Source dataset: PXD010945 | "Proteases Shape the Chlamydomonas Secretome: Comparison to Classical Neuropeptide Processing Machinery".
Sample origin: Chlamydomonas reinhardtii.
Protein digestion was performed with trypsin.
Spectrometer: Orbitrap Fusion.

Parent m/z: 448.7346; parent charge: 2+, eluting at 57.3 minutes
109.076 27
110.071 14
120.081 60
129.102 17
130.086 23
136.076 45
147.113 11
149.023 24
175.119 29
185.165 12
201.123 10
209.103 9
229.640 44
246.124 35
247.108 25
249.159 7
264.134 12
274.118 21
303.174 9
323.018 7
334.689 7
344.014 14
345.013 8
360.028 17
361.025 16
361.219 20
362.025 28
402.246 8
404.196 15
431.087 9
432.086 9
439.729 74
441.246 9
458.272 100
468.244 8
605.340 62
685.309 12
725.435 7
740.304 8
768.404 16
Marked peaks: y1 (175.119) | y3 (361.219) | y4 (458.272) | y4(2+) (229.640) | y5 (605.340) | y5(2+) (303.174) | y6 (768.404) | y4-NH3 (441.246) | b2-H2O (274.118) | a2 (264.134) | precursor-H2O(2+) (439.729) | Imm-F (120.081) | Imm-Y (136.076)
Best hit: QYFPSVR
Assignment confidence: near certain
Modified residues: none
Formula: C42H61N11O11
Intensity explained: 56%
Bond coverage: 5 of 6
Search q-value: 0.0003
Taxon: Chlamydomonas reinhardtii
Order taken from the database: S5-V6